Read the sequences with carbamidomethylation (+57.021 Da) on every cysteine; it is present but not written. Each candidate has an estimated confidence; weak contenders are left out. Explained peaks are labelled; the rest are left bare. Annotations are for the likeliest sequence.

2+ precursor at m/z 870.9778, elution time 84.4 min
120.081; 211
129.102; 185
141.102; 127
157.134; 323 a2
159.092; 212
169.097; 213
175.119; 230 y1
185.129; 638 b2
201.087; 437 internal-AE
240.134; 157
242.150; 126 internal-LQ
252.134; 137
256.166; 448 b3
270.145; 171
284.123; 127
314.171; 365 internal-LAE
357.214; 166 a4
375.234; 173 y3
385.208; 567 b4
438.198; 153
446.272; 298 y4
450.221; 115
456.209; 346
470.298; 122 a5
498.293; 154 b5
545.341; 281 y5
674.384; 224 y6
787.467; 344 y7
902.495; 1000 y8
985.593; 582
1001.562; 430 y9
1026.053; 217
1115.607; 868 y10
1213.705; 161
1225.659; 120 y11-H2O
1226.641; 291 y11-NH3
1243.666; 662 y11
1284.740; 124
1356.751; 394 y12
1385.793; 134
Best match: ALAELQNVDLEVASLR (prob. 0.99)
Modified residues: none
Calculated mass: 1739.9418 Da
Mass error: -0.4 ppm
Matched intensity: 72%
Protein match: Uncharacterized protein (MXAN_5727, Q1D0F8)
Order not fixed by the main ion series: A1-L2, S14-L15

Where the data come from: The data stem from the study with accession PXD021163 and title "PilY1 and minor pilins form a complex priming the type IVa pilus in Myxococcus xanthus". The sample was prepared from Myxococcus xanthus DK 1622. Conditions of this sample: strain: DK1622 derivative. The protease here was trypsin. Spectra from Q Exactive.